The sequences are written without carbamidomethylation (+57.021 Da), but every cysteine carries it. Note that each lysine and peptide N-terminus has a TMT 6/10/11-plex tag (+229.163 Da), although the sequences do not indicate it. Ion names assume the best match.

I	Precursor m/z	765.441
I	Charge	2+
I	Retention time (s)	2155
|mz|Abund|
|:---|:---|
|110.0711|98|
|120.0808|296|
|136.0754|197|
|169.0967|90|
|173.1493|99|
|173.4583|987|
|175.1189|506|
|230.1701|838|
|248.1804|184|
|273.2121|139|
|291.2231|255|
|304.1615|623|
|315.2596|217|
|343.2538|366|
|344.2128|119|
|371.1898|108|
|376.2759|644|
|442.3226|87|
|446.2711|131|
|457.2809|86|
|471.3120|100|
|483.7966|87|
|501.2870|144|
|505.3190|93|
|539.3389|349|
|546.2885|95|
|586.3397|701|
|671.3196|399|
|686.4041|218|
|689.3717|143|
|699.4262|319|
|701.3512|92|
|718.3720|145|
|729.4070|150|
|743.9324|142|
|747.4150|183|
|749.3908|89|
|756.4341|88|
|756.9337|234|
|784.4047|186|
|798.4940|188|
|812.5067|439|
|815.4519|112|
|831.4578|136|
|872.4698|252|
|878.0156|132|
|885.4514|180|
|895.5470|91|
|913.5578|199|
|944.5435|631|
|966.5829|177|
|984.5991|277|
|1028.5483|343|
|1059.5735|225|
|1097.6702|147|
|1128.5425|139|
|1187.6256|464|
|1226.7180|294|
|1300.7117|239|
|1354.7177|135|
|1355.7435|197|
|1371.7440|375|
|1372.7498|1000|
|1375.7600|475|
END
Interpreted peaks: y1 at 175.1189, y2 at 304.1615, y4 at 546.2885, y6 at 718.3720, y7 at 831.4578, y8 at 944.5435, y9 at 1059.5735, y10 at 1187.6256, b1 at 343.2538, b2 at 471.3120, b3 at 586.3397, b4 at 699.4262, b5 at 812.5067, b6 at 913.5578, b7 at 984.5991, b8 at 1097.6702, b9 at 1226.7180, y6-17 at 701.3512, b6-18 at 895.5470, b7-18 at 966.5829, a1 at 315.2596, prec-18(2+) at 756.4341, prec-17(2+) at 756.9337, whole tag at 230.1701
Best match: LQDIITALEER
Estimated confidence: 99%
PTMs: only the fixed ones; Chemical formula: C64[13C]4H117N16[15N]O22; Matched intensity: 44%; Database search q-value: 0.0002; Taxon: Homo sapiens; Observed mass: 1528.867 Da

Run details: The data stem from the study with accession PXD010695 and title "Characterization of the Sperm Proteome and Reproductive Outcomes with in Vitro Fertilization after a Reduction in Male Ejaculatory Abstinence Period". The origin of the sample is Homo sapiens. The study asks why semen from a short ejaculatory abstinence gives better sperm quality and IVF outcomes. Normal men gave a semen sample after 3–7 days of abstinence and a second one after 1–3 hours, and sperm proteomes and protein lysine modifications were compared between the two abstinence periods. The sample: material: sperm from semen; clinical group: normal. Proteins were cut into peptides with trypsin. The mass spectrometer used was Orbitrap Fusion, with HCD as the fragmentation method.